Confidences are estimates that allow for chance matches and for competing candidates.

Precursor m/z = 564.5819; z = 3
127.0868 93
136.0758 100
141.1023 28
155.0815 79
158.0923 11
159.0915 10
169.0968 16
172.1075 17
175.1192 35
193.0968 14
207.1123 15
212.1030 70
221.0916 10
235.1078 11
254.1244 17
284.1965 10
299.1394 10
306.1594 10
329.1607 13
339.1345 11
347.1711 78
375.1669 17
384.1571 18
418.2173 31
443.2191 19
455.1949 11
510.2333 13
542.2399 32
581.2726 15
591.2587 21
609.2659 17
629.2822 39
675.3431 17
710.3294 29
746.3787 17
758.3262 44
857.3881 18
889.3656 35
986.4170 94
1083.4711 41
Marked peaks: 136.08 immonium Y, 986.42 y8, 127.09 a2, 155.08 b2, 347.17 a4, 212.10 b3, 758.33 y6, 1083.47 y9, 629.28 y5, 175.12 y1, 889.37 y7, 542.24 y9^2+, 141.10 AP-CO internal, 591.26 b6-H2O, 443.22 y3, 384.16 GYY internal, 609.27 b6, 375.17 b4, 169.10 AP internal, 207.11 YA-CO internal, 581.27 a6, 193.10 GY-CO internal, 235.11 YA internal, 158.09 y1-NH3, 455.19 GYYA internal, 221.09 GY internal, 306.16 y2
Best match: GPGYYAPPMEGEHMR, probability 99%
Calculated monoisotopic mass: 1690.7232 Da
Error: +0.4 ppm
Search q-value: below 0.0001
Neutral mass: 1690.724 Da
Order not fixed by the main ion series: G1-P2, Y5-A6, G11-E12

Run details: The study's record names Leishmania tarentolae and Trypanosoma cruzi cruzi. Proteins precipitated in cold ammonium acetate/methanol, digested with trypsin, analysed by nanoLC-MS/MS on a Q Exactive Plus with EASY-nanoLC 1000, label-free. The peptides result from digestion with trypsin. Fragmentation | HCD.